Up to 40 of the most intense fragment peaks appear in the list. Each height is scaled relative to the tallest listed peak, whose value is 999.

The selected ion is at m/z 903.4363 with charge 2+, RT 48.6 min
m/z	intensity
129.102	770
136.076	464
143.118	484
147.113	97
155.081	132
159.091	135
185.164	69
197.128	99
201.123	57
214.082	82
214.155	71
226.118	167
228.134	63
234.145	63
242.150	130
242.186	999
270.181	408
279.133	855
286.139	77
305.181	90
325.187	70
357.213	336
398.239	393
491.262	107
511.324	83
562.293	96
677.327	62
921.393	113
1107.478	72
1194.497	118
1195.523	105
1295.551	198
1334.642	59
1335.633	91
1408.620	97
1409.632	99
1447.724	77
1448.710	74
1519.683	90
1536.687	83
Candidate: (cam)-VLQLTSWDEDAWASK - 70%
Fragment ions: 129.102 a1, 147.113 y1, 159.091 immonium W, 214.155 int(LQ-CO), 234.145 y2, 242.150 int(LQ), 242.186 a2, 270.181 b2, 305.181 y3, 398.239 b3, 491.262 y4, 511.324 b4, 562.293 y5, 677.327 y6, 921.393 y8, 1107.478 y9, 1194.497 y10, 1295.551 y11, 1408.620 y12, 1409.632 y12 iso1, 1519.683 y13-NH3, 1536.687 y13

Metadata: Conditions of this sample: material: lung. The enzyme used for digestion was trypsin. The method of fragmentation was HCD.